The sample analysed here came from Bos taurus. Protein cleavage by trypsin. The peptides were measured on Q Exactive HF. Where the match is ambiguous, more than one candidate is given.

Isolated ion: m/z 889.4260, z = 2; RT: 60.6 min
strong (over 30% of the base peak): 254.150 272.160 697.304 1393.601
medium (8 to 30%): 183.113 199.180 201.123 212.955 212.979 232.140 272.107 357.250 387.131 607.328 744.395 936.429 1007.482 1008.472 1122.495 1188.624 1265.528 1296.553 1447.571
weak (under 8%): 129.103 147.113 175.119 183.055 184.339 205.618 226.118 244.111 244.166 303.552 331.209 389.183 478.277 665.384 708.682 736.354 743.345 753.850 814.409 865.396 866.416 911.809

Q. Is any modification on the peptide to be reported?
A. Yes - propionamide on C6.

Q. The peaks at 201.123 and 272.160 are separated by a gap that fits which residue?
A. The match is alanine (A): gap 71.037, residue mass 71.037.

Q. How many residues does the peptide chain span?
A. The peptide has 16 residues.

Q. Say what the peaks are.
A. y1+ = 175.119, b2-H2O+ = 183.113, b2+ = 201.123, y2+ = 232.140, int. PC[Propionamide]-CO = 244.111, a3+ = 244.166, b3-H2O+ = 254.150, int. PC[Propionamide] = 272.107, b3+ = 272.160, y3+ = 331.209, int. PC[Propionamide]D = 387.131, y4+ = 478.277, y5+ = 607.328, y12++ = 697.304, y6+ = 736.354, y13++ = 753.850, y7+ = 865.396, y8+ = 936.429, y9+ = 1007.482, y10+ = 1122.495, y11+ = 1296.553, y12+ = 1393.601

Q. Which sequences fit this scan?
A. LSALPC[Propionamide]DAAEEEFVGR
Certainty: 99%